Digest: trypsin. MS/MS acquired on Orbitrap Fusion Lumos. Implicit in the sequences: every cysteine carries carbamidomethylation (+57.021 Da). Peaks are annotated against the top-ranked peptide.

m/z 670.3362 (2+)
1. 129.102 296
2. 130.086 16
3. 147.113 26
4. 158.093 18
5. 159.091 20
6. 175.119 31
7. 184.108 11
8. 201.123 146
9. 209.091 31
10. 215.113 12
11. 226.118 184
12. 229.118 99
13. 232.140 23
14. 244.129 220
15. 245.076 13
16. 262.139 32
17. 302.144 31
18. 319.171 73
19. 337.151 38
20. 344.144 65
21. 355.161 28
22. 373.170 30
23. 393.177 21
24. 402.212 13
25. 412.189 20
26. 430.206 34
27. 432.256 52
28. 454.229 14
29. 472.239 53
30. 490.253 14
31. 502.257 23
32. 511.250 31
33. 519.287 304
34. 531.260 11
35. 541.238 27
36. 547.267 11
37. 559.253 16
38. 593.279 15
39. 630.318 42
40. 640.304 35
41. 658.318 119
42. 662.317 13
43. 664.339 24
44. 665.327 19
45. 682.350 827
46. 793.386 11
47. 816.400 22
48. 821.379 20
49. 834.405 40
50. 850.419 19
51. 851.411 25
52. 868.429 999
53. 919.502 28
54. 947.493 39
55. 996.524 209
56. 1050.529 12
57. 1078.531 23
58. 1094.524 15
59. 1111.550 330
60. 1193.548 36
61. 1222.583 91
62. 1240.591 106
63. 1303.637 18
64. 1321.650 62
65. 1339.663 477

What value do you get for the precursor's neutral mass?
Evaluating 2 × (m/z − 1.00728) gives 1338.658 Da.

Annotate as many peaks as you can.
175.119 (y1 +R), 232.140 (y2 +G), 319.171 (y3 +S), 432.256 (y4 +L), 519.287 (y5 +S), 682.350 (y6 +Y), 868.429 (y7 +W), 996.524 (y8 +K), 1111.550 (y9 +D), 1240.591 (y10 +E), 229.118 (b2 +VE), 344.144 (b3 +D), 472.239 (b4 +K), 658.318 (b5 +W), 821.379 (b6 +Y), 511.250 (b8++ +SL), 158.093 (y1-NH3), 215.113 (y2-NH3), 302.144 (y3-NH3), 502.257 (y5-NH3), 664.339 (y6-H2O), 665.327 (y6-NH3), 850.419 (y7-H2O), 851.411 (y7-NH3), 490.253 (y8-NH3++), 1094.524 (y9-NH3), 1222.583 (y10-H2O), 454.229 (b4-H2O), 640.304 (b5-H2O), 201.123 (a2), 630.318 (a5), 793.386 (a6), 1339.663 (precursor), 244.129 (int(DK)), 245.076 (int(ED)), 355.161 (int(EDK-H2O)), 373.170 (int(EDK)), 430.206 (int(DKW)), 559.253 (int(EDKW)), 159.091 (imm W)

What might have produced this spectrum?
VEDKWYSLSGR (confidence 99%)

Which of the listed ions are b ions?
b2, b3, b4, b5, b6 and b8.

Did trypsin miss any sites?
Uncut after K4; total 1.

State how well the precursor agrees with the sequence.
Against the calculated m/z of 670.3357, the error is +0.8 ppm.